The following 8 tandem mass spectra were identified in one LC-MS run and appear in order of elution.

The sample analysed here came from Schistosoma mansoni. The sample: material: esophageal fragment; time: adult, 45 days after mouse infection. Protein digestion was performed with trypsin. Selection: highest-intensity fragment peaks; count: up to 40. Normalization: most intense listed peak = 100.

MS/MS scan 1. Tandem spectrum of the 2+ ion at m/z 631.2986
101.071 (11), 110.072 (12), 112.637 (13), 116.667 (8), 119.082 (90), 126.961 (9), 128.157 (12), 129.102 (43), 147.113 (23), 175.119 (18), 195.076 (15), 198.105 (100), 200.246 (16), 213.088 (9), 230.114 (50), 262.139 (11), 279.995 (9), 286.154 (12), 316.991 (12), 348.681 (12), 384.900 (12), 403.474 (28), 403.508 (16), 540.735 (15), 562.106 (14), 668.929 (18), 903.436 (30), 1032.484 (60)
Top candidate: TQEALQAEEDK
Certainty: strong, 90%
Elemental formula: C51H84N14O23
Calculated monoisotopic mass: 1260.5834 Da
Explained intensity: 35%
Backbone bonds with an ion: 4 of 10
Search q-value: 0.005
Fragment annotation:
101.07,Q immonium
129.10,y1-H2O
147.11,y1
213.09,b2-NH3
230.11,b2
262.14,y2
903.44,y8
1032.48,y9

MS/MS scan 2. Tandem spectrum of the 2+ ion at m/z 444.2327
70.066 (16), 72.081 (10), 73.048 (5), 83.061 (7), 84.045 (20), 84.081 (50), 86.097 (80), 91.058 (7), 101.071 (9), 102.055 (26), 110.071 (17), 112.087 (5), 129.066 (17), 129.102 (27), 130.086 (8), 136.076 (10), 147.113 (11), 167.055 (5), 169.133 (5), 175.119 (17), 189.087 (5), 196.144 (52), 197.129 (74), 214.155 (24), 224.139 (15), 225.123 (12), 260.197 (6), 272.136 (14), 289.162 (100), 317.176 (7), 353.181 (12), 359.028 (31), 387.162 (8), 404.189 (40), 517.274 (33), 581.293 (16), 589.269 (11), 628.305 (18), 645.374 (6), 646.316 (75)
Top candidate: QIEIDNR
Certainty: very strong, 99%
Elemental formula: C36H62N12O14
Calculated monoisotopic mass: 886.4508 Da
Explained intensity: 58%
Backbone bonds with an ion: 5 of 6
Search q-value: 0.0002
Fragment annotation:
84.05,E-H2O immonium
86.10,L/I immonium
101.07,a1
102.06,E immonium
112.09,R-NH3 immonium
175.12,y1
214.16,a2
224.14,b2-H2O
225.12,b2-NH3
272.14,y2-NH3
289.16,y2
353.18,b3-H2O
387.16,y3-NH3
404.19,y3
517.27,y4
581.29,b5-H2O
628.31,y5-H2O
646.32,y5

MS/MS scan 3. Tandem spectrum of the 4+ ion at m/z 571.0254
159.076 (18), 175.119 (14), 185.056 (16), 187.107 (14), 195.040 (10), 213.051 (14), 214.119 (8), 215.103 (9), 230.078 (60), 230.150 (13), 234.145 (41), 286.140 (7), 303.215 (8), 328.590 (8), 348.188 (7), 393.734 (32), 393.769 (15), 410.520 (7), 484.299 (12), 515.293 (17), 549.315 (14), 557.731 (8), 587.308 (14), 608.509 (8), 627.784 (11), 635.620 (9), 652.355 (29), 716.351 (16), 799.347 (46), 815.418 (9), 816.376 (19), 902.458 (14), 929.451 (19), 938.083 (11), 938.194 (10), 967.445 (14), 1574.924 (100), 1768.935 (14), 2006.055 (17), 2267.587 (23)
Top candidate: DNITKEDLVDATSYHEM[Oxidation]RK
Certainty: strong, 90%
Elemental formula: C95H153N27O36S
Calculated monoisotopic mass: 2280.0692 Da
Explained intensity: 33%
Backbone bonds with an ion: 5 of 18
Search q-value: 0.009
Fragment annotation:
213.05,b2-NH3
230.08,b2
286.14,internal-VDA
303.22,y2
515.29,y4-CH4SO
652.36,y5-CH4SO
716.35,y5
799.35,b7-NH3
815.42,y6-CH4SO
816.38,b7
929.45,b8

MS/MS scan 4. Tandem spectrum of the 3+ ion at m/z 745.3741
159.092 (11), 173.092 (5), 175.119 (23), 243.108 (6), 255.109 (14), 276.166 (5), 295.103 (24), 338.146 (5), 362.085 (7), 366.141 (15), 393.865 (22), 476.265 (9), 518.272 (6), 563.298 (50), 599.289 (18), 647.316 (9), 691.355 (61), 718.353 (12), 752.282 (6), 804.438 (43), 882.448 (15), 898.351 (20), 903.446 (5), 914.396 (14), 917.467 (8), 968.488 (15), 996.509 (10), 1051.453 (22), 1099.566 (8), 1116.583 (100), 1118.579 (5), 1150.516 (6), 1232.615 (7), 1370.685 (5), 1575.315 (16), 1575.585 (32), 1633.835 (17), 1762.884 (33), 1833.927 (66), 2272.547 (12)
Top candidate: AGNGTAEFVRDPSQLQSAVMR
Certainty: very strong, 99%
Elemental formula: C93H152N30O32S
Calculated monoisotopic mass: 2233.0910 Da
Explained intensity: 61%
Backbone bonds with an ion: 10 of 20
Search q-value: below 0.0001
Fragment annotation:
173.09,internal-TA
175.12,y1
243.11,b3
476.27,y4
518.27,internal-FVRD
563.30,y5
599.29,b12-H2O++
691.36,y6
804.44,y7
917.47,y16++
996.51,y18++
1099.57,y10-NH3
1116.58,y10
1370.69,y12-NH3
1633.84,y14
1762.88,y15
1833.93,y16

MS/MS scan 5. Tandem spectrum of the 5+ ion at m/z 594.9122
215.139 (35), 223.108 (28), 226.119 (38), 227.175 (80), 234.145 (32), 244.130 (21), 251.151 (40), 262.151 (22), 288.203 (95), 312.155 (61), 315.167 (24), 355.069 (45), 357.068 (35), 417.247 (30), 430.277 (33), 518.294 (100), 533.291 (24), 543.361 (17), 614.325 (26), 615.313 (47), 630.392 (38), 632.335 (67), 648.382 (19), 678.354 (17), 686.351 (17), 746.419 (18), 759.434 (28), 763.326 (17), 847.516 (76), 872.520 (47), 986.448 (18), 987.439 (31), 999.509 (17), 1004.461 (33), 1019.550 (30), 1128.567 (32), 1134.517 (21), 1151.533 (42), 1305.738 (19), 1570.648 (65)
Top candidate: AKNVAIHLPVDFVTADKFADDANTEIR
Certainty: strong, 90%
Elemental formula: C132H208N36O42
Calculated monoisotopic mass: 2969.5247 Da
Explained intensity: 54%
Backbone bonds with an ion: 9 of 26
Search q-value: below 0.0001
Fragment annotation:
244.13,internal-DK
251.15,internal-IH
288.20,y2
312.16,internal-PVD
315.17,internal-ADK
417.25,y3
518.29,y4
614.33,y5-H2O
615.31,y5-NH3
632.34,y5
686.35,y6-NH3
847.52,b8
986.45,y9-H2O
987.44,y9-NH3
1004.46,y9
1019.55,b19++
1134.52,y10-NH3
1151.53,y10
1305.74,b12

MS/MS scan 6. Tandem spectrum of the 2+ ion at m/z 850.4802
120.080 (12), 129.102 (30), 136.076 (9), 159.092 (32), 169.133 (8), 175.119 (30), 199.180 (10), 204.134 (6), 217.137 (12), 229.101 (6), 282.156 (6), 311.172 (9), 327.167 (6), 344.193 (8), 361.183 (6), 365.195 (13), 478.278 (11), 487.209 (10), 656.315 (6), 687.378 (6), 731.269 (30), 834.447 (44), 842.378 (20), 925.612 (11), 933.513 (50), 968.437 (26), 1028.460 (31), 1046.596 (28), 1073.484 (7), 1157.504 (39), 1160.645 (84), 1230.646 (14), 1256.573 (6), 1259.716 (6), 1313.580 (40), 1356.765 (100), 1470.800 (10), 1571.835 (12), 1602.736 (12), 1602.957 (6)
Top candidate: KTNPVNLVFNVIGER
Certainty: very strong, 99%
Elemental formula: C76H126N22O22
Calculated monoisotopic mass: 1698.9417 Da
Explained intensity: 49%
Backbone bonds with an ion: 10 of 14
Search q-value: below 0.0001
Fragment annotation:
120.08,F immonium
175.12,y1
311.17,internal-NPV
327.17,b3-NH3
344.19,b3
361.18,y3
687.38,y6
834.45,y7
933.51,y8
1046.60,y9
1160.65,y10
1259.72,y11
1356.77,y12
1470.80,y13
Probable co-eluting peptide: NSWGVEWGENGYFR [z=2] - y5 656.32, y7 842.38, y8 1028.46, y9 1157.50, y10 1256.57

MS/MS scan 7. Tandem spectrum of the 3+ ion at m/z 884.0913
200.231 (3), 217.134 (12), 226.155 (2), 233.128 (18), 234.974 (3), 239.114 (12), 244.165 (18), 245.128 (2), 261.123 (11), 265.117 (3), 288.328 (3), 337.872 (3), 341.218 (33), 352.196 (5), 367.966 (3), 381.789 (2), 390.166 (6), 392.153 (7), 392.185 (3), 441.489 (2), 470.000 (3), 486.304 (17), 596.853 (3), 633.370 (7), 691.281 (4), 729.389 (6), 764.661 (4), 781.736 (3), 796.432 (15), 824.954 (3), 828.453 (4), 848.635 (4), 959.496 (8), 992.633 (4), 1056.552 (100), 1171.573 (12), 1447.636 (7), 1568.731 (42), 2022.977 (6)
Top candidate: FPYELTYAHDELDPYYFPTLR
Certainty: strong, 90%
Elemental formula: C128H172N26O36
Calculated monoisotopic mass: 2649.2428 Da
Explained intensity: 52%
Backbone bonds with an ion: 7 of 20
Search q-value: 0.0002
Fragment annotation:
217.13,a2
233.13,internal-PY-CO
245.13,b2
261.12,internal-PY
265.12,internal-TY
390.17,internal-PYE
486.30,y4
633.37,y5
796.43,y6
959.50,y7
1056.55,y8
1171.57,y9

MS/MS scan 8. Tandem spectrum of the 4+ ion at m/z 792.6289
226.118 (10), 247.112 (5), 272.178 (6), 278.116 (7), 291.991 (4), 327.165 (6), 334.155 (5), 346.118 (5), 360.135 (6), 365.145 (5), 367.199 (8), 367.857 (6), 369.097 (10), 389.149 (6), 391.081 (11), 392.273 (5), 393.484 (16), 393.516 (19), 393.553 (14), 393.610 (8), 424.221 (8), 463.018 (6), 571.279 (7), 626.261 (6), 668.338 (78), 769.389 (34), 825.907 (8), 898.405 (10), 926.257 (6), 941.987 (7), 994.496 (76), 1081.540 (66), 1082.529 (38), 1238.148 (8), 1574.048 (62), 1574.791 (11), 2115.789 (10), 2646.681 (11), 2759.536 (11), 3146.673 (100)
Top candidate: IAQC[Carbamidomethyl]VEAGSFWINSYNFVSPQTPFGGYK
Certainty: strong, 90%
Elemental formula: C147H207N35O42S
Calculated monoisotopic mass: 3166.4859 Da
Explained intensity: 44%
Backbone bonds with an ion: 7 of 27
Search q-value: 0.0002
Fragment annotation:
278.12,internal-GGY
327.17,internal-PQT
360.14,internal-AQC[Carbamidomethyl]
365.15,internal-NSY
367.20,y3
389.15,internal-C[Carbamidomethyl]VE
424.22,y4
571.28,y5
668.34,y6
769.39,y7
898.41,b9-H2O
994.50,y9
1081.54,y10